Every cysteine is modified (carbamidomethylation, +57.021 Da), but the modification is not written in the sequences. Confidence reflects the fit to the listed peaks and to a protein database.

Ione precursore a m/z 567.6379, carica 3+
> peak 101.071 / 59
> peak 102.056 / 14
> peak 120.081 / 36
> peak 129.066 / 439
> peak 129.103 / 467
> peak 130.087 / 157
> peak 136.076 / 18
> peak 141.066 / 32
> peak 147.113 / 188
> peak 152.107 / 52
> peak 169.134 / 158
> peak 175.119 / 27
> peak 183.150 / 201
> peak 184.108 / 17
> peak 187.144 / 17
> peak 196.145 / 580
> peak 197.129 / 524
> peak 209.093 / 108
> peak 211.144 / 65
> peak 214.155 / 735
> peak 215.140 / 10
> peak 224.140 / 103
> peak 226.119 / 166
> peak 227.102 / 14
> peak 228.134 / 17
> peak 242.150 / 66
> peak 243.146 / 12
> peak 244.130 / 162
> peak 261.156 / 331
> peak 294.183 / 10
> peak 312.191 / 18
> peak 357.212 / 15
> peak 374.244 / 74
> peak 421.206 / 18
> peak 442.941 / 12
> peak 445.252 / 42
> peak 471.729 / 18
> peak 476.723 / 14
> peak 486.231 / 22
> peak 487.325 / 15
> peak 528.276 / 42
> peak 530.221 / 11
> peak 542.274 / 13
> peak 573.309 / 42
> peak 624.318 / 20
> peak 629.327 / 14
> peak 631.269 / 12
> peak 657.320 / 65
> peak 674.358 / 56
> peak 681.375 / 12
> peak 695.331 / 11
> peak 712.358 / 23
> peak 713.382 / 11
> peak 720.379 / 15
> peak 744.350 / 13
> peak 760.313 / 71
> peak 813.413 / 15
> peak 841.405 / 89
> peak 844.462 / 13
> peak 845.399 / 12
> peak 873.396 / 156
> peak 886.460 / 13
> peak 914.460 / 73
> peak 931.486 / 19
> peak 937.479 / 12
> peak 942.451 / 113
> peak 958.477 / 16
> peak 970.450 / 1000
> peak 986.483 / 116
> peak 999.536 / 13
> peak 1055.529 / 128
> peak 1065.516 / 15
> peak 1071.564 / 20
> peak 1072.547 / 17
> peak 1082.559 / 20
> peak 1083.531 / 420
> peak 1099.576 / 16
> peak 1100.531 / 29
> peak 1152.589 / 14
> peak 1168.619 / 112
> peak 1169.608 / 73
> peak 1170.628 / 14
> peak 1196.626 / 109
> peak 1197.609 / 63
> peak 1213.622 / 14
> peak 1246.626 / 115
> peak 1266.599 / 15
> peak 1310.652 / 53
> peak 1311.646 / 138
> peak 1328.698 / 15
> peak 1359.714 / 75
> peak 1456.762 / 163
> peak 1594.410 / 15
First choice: ERLEEISGLTQAQAR (confidence 0.90)
Modifications: none
Precursor error: +3.9 ppm
Backbone bonds with an ion: 9 of 14
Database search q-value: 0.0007
Precursor neutral mass: 1699.892 Da
Stretches of unproven order: E1-E4, A12-A14
Assignments:
914.460 → b8
657.320 → b5
101.071 → imm. Q
674.358 → y6
1310.652 → b12-NH3
573.309 → y5
445.252 → y4
528.276 → b4
175.119 → y1
931.486 → y9
629.327 → a5
102.056 → a1
844.462 → y8
886.460 → a8
Apparently also in the isolation window: QIPLTERDEEIINK (3+, m/z 566.64): y1 147.113, b2 242.150, y2 261.156, y4 487.325, y10 1246.626, y11 1359.714, y12 1456.762

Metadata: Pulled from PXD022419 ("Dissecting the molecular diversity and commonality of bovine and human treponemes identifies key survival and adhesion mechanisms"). Proteolytic enzyme: trypsin. Instrument: Q Exactive.